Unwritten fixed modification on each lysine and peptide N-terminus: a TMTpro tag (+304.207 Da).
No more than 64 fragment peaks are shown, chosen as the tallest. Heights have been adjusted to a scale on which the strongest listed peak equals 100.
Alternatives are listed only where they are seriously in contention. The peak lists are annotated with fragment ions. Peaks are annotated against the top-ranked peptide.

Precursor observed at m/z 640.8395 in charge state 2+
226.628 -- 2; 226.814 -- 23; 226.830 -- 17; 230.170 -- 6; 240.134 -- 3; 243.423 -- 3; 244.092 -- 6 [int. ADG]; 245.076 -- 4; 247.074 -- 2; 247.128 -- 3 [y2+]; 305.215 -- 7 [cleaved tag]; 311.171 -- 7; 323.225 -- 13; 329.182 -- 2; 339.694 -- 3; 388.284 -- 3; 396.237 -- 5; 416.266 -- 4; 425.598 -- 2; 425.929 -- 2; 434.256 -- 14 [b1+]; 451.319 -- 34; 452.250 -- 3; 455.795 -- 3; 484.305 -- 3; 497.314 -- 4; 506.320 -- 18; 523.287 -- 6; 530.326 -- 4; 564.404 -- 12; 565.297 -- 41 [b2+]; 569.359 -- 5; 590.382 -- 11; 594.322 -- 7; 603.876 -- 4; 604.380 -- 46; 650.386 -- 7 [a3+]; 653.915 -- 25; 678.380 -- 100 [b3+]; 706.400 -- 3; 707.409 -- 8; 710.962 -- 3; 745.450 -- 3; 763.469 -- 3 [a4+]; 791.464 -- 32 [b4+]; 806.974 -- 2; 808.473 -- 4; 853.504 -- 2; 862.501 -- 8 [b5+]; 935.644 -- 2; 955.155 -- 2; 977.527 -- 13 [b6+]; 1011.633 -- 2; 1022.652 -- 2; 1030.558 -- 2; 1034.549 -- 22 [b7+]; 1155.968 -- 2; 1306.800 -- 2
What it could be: {"EMLIADGID": "near certain"}
Mods: only the fixed ones; Molecular formula: C49[13C]7H94N10[15N]2O19S; Theoretical neutral mass: 1279.6654 Da; Error: -0.8 ppm; Intensity explained: 44%; Precursor neutral mass: 1279.664 Da

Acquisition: Digestion was done with trypsin. The data come from Orbitrap Fusion Lumos.